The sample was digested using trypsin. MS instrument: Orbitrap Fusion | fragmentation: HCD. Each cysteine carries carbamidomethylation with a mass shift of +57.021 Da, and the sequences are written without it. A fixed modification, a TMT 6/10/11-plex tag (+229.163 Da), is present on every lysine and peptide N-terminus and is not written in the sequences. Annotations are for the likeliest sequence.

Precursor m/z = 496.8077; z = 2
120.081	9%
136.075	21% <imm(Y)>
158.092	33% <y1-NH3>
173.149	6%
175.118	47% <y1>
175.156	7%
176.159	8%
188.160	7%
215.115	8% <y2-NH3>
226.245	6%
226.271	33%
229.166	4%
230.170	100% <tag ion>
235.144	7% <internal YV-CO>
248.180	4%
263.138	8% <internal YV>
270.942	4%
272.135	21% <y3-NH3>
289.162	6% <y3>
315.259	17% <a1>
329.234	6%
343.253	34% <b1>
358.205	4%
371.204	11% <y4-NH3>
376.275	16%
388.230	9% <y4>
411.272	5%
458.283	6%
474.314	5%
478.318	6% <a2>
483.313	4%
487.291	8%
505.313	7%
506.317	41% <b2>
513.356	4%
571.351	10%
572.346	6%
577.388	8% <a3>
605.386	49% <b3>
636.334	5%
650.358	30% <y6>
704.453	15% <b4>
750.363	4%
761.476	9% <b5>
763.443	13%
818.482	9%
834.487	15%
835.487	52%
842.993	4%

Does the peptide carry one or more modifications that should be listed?
No, none to report.

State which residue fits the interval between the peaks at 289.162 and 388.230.
Observed difference: 99.068. Matching residue: valine (V). Residue mass: 99.068.

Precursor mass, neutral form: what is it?
In daltons, 991.601, from (m/z − 1.00728) × 2.

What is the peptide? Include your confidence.
LYVVGGR
Confidence: highly likely, 95%

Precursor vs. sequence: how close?
The expected m/z is 496.8082, making the error -0.9 ppm.

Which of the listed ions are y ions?
y1, y3, y4 and y6.